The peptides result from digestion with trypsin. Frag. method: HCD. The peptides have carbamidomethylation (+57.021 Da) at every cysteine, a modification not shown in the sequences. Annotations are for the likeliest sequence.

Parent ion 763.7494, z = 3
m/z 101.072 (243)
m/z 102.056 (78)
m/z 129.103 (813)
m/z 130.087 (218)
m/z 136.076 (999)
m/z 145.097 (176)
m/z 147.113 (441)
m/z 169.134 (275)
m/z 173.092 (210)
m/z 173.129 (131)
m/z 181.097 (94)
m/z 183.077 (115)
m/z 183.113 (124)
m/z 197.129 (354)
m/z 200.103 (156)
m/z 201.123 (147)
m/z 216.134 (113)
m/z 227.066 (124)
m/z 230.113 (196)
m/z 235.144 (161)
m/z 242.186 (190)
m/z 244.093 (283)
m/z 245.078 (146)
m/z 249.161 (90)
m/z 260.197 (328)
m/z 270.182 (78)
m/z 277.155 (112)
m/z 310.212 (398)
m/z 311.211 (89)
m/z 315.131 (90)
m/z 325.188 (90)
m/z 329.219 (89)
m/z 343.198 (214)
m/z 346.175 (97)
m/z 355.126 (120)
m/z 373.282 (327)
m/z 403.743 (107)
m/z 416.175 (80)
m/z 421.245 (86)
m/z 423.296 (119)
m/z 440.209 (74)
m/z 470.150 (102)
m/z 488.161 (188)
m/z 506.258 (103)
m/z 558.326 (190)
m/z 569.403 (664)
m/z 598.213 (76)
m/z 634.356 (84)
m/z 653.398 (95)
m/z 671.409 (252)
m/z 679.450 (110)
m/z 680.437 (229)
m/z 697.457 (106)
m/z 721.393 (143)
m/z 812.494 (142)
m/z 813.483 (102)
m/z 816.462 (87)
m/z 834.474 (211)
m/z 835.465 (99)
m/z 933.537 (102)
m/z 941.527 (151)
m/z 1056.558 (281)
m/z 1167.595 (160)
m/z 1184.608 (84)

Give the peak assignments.
147.113 [y1], 260.197 [y2], 373.282 [y3], 569.403 [y5], 697.457 [y6], 812.494 [y7], 941.527 [y8], 1056.558 [y9], 1184.608 [y10], 201.123 [b2], 329.219 [b3], 558.326 [b5], 671.409 [b6], 834.474 [b7], 933.537 [b8], 129.103 [y1-H2O], 130.087 [y1-NH3], 242.186 [y2-H2O], 680.437 [y6-NH3], 1167.595 [y10-NH3], 183.113 [b2-H2O], 311.211 [b3-H2O], 653.398 [b6-H2O], 816.462 [b7-H2O], 173.129 [a2], 145.097 [internal-TA-CO], 169.134 [internal-PV-CO], 173.092 [internal-TA], 197.129 [internal-PV], 200.103 [internal-AQ], 216.134 [internal-SK], 227.066 [internal-DE-H2O], 230.113 [internal-TQ], 244.093 [internal-QD], 245.078 [internal-DE], 249.161 [internal-LY-CO], 277.155 [internal-LY], 310.212 [internal-PVL], 315.131 [internal-AQD], 325.188 [internal-QPV], 343.198 [internal-TQL], 416.175 [internal-TAQD], 423.296 [internal-PVLL], 488.161 [internal-QDED], 506.258 [internal-TQLY], 101.072 [imm Q], 102.056 [imm E], 136.076 [imm Y]

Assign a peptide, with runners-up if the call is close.
ISKTQLYVTAQDEDQPVLLK (high)